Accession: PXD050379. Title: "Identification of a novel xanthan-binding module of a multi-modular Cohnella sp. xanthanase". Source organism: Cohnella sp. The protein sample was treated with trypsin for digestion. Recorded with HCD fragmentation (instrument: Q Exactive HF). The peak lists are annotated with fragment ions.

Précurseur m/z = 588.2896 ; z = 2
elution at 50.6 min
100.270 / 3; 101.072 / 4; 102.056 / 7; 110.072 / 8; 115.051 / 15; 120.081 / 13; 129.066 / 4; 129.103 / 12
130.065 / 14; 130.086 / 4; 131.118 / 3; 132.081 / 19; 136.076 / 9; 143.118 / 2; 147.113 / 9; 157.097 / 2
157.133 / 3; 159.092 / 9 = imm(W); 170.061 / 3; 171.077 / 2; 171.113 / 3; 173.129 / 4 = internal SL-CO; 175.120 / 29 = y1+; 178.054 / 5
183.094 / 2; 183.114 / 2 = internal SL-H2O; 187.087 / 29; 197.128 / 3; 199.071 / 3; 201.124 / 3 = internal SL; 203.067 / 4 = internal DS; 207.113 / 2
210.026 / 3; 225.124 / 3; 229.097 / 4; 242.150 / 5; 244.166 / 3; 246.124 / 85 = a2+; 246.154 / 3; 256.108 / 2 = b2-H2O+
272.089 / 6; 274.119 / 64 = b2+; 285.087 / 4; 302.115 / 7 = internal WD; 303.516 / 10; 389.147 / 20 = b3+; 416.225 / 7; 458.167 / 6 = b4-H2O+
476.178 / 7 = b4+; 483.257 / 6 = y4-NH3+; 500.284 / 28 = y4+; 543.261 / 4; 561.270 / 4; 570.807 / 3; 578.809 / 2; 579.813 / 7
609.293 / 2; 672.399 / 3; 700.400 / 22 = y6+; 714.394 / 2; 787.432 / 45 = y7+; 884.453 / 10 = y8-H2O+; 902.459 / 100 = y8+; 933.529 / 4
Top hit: SWDSLSPLDR, probability 0.99
Modified residues: none | Chemical formula: C51H78N14O18 | Calculated mass: 1174.5619 Da | Precursor mass error: +2.4 ppm | Backbone bonds with an ion: 5 of 9 | Order not fixed by the main ion series: S1-W2, L5-S6, P7-D9